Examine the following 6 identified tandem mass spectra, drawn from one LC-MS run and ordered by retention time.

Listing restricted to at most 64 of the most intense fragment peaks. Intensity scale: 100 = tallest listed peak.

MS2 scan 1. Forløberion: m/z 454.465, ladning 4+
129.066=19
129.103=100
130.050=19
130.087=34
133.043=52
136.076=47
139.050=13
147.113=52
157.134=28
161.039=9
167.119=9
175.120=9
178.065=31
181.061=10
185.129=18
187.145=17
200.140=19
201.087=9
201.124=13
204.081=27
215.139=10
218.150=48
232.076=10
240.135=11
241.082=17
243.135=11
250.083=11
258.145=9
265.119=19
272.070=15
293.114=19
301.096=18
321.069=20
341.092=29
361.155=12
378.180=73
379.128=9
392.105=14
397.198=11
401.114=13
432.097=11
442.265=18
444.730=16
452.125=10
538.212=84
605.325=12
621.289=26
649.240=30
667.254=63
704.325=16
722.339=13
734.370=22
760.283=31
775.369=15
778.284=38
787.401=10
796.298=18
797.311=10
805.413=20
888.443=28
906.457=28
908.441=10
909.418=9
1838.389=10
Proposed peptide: LAKEYEATLEEC(+57.02)C(+57.02)AK (confidence 99%)
Mods: carbamidomethylation on C12 and carbamidomethylation on C13
Bond coverage: 12 of 14
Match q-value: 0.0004
Source protein: Albumin (ALB, P02769)
Measured neutral mass: 1813.831 Da
Residues the ladder does not order: L1-A2, K3-E4
Interpreted peaks: 129.103 = y1-H2O, 130.087 = y1-NH3, 133.043 = imm(C(cam)), 136.076 = imm(Y), 147.113 = y1, 157.134 = a2, 167.119 = b2-H2O, 185.129 = b2, 187.145 = int TL-CO, 200.140 = y2-H2O, 201.087 = int EA, 201.124 = y2-NH3, 204.081 = int C(+57.02)A-CO, 215.139 = int TL, 218.150 = y2, 232.076 = int C(+57.02)A, 240.135 = int KE-H2O, 243.135 = int LE, 258.145 = int KE, 265.119 = int EY-CO, 293.114 = int EY, 321.069 = int C(+57.02)C(+57.02), 361.155 = y3-NH3, 378.180 = y3, 392.105 = int C(+57.02)C(+57.02)A, 442.265 = b4, 444.730 = b8-H2O++, 538.212 = y4, 605.325 = b5, 649.240 = y5-H2O, 667.254 = y5, 734.370 = b6, 778.284 = y6-H2O, 787.401 = b7-H2O, 796.298 = y6, 805.413 = b7, 888.443 = b8-H2O, 906.457 = b8

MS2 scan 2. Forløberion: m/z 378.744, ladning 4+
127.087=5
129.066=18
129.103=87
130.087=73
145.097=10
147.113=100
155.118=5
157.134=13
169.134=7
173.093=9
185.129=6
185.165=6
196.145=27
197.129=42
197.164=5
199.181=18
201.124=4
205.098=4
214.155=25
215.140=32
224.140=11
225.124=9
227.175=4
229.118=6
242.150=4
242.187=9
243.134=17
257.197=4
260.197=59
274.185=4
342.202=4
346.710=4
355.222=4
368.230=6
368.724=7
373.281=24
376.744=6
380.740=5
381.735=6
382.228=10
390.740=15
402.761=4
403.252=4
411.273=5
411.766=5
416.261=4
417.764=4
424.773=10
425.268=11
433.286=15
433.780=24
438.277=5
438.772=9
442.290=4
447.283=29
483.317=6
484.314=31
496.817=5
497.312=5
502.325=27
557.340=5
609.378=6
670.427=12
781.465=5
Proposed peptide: QIKKQTALVELLK (confidence 90%)
Mods: none
Bond coverage: 5 of 12
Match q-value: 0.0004
Source protein: Albumin (ALB, P02769)
Measured neutral mass: 1510.947 Da
Residues the ladder does not order: Q1-I2, K3-V9
Interpreted peaks: 129.103 = y1-H2O, 130.087 = y1-NH3, 145.097 = int TA-CO, 147.113 = y1, 157.134 = int AL-CO, 173.093 = int TA, 185.129 = int AL, 199.181 = int LL-CO, 201.124 = int VE-CO, 214.155 = a2, 215.140 = int EL-CO, 224.140 = b2-H2O, 225.124 = b2-NH3, 227.175 = int LL, 229.118 = int VE, 242.150 = b2, 242.187 = y2-H2O, 243.134 = int EL, 257.197 = int KK, 260.197 = y2, 342.202 = int LVE, 355.222 = b6-H2O++, 373.281 = y3, 390.740 = b7-H2O++, 447.283 = b8-H2O++, 484.314 = y4-H2O, 496.817 = b9-H2O++, 497.312 = b9-NH3++, 502.325 = y4, 609.378 = b5-NH3, 781.465 = b7-NH3

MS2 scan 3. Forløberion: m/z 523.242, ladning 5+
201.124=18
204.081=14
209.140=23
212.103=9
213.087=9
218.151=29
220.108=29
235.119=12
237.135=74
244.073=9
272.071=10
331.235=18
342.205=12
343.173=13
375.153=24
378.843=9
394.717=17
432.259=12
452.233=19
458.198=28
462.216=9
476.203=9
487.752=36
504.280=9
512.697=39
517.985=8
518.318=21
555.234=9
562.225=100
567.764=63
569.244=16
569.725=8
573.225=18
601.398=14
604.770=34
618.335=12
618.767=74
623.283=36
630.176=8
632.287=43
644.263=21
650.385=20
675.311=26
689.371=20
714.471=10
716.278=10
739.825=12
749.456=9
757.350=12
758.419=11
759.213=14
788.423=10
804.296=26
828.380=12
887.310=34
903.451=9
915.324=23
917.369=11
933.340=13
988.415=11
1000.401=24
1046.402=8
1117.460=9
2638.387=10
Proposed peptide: VHKEC(+57.02)C(+57.02)HGDLLEC(+57.02)ADDRADLAK (confidence 99%)
Mods: carbamidomethylation on C5, carbamidomethylation on C6 and carbamidomethylation on C13
Bond coverage: 11 of 21
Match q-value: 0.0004
Source protein: Albumin (ALB, P02769)
Measured neutral mass: 2611.174 Da
Residues the ladder does not order: V1-H2, K3-H7, G8-D9, D16-D19, A21-K22
Interpreted peaks: 201.124 = y2-NH3, 209.140 = a2, 218.151 = y2, 237.135 = b2, 331.235 = y3, 342.205 = int DLL, 343.173 = int DRA, 375.153 = b9+++, 378.843 = y10+++, 394.717 = y7++, 452.233 = y8++, 458.198 = int ADDR, 476.203 = b7++, 487.752 = y9++, 555.234 = int HKEC(+57.02), 562.225 = b9++, 567.764 = y10++, 618.767 = b10++, 623.283 = y11-H2O++, 632.287 = y11++, 675.311 = b11++, 739.825 = b12++, 788.423 = y7, 903.451 = y8

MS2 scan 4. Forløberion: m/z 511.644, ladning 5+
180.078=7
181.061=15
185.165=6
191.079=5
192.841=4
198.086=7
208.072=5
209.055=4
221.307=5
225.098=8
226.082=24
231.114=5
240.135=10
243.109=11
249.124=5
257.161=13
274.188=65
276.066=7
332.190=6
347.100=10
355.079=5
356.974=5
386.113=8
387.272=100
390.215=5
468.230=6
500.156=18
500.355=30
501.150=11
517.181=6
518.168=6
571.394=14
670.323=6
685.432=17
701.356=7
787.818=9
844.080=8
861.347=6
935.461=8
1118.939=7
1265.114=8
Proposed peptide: (-17.03)-QNC(+57.02)DQFEK(+42.01)LGEYGFQNALIVR (confidence 90%)
Mods: cyclisation to pyroglutamate on the N-terminus, carbamidomethylation on C3 and acetylation on K8
Bond coverage: 7 of 20
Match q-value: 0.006
Source protein: Albumin (ALB, P02769)
Measured neutral mass: 2553.184 Da
Residues the ladder does not order: Q1-N2, D4-Q15, V20-R21
Interpreted peaks: 198.086 = a2, 208.072 = b2-H2O, 209.055 = b2-NH3, 226.082 = b2, 243.109 = int QN, 257.161 = y2-NH3, 274.188 = y2, 276.066 = int C(+57.02)D, 386.113 = b3, 387.272 = y3, 500.355 = y4, 518.168 = int NC(+57.02)DQ, 571.394 = y5, 685.432 = y6

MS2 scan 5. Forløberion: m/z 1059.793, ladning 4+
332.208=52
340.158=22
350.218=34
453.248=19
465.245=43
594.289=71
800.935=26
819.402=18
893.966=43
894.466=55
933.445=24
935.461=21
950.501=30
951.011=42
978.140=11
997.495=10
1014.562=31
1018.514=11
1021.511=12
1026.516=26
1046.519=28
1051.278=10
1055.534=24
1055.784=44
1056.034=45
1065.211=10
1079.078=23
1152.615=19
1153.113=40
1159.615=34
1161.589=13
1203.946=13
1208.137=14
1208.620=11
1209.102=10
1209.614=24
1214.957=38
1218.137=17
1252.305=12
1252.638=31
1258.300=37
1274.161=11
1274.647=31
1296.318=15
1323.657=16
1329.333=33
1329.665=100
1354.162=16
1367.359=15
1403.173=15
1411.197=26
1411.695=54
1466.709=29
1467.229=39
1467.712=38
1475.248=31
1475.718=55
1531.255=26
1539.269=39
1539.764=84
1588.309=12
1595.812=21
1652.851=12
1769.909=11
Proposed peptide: HLVDEPQNLIKQNC(+57.02)DQFEKLGEYGFQNALIVRYTR (confidence 99%)
Mods: carbamidomethylation on C14
Bond coverage: 17 of 34
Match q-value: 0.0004
Source protein: Albumin (ALB, P02769)
Measured neutral mass: 4235.143 Da
Residues the ladder does not order: H1-L2, P6-Q7, K11-Q12, D15-Q16, G21-E22, Y23-R35
Interpreted peaks: 332.208 = b3-H2O, 350.218 = b3, 453.248 = int PQNL, 465.245 = b4, 594.289 = b5, 800.935 = y13++, 819.402 = b7, 893.966 = y15++, 894.466 = y15++ isotope, 933.445 = b8, 950.501 = y16++, 1014.562 = y17++, 1026.516 = y25+++, 1046.519 = b9, 1055.534 = prec-NH3++++, 1055.784 = prec-NH3++++ isotope, 1056.034 = prec-NH3++++ 2nd isotope, 1079.078 = y18++, 1152.615 = y19++, 1153.113 = y19++ isotope, 1159.615 = b10, 1208.137 = y20-NH3++, 1214.957 = y30+++, 1274.161 = y21++, 1296.318 = y32+++, 1329.333 = y33+++, 1329.665 = y33+++ isotope, 1354.162 = y22++, 1411.197 = y23++, 1411.695 = y23++ isotope, 1466.709 = y24-NH3++, 1539.269 = y25++, 1539.764 = y25++ isotope, 1595.812 = y26++, 1769.909 = y15-NH3

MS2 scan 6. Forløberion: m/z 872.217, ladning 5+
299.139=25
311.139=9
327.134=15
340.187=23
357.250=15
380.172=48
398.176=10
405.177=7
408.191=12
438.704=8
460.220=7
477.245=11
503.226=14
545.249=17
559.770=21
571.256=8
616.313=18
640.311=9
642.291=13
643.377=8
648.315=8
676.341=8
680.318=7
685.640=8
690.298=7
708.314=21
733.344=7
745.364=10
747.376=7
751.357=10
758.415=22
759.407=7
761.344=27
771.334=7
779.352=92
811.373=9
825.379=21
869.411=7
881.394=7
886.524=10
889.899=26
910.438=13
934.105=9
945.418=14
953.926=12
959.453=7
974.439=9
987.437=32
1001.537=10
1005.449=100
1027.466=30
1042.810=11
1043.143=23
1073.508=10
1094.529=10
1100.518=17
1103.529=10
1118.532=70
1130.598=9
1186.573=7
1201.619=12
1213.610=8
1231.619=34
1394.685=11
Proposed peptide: HPYFYAPELLYYANKYNGVFQEC(+57.02)C(+57.02)QAEDKGAC(+57.02)LLPK (confidence 99%)
Mods: carbamidomethylation on C23, carbamidomethylation on C24 and carbamidomethylation on C32
Bond coverage: 22 of 35
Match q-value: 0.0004
Source protein: Albumin (ALB, P02769)
Measured neutral mass: 4356.049 Da
Residues the ladder does not order: H1-Y3, N14-V19, C24-Q25, G30-L33, L34-K36
Interpreted peaks: 299.139 = int YY-CO, 311.139 = int YF, 327.134 = int YY, 340.187 = int PEL, 357.250 = y3, 380.172 = b3-H2O, 398.176 = b3, 405.177 = int FQE, 408.191 = int PYF, 438.704 = b7++, 477.245 = int YANK, 503.226 = b8++, 545.249 = b4, 559.770 = b9++, 571.256 = int PYFY, 616.313 = b10++, 642.291 = int PYFYA, 680.318 = a5, 690.298 = b5-H2O, 708.314 = b5, 745.364 = y13++, 751.357 = a6, 758.415 = y7, 761.344 = b6-H2O, 779.352 = b6, 825.379 = y14++, 881.394 = y15-NH3++, 886.524 = y8, 889.899 = y15++, 910.438 = y23+++, 934.105 = y24+++, 945.418 = y16-NH3++, 953.926 = y16++, 987.437 = b8-H2O, 1001.537 = y9, 1005.449 = b8, 1027.466 = y17++, 1042.810 = y26+++, 1043.143 = y26+++ isotope, 1094.529 = b18-NH3++, 1100.518 = b9-H2O, 1118.532 = b9, 1130.598 = y10, 1201.619 = y11, 1213.610 = b10-H2O, 1231.619 = b10, 1394.685 = b11

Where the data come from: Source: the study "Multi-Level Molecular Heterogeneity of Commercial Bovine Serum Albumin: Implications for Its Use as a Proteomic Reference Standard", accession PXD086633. The sample was sourced from Bos taurus. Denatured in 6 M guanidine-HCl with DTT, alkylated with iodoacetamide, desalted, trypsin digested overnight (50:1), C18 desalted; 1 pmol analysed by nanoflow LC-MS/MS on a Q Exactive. For digestion, trypsin was used. Setup: Q Exactive, HCD.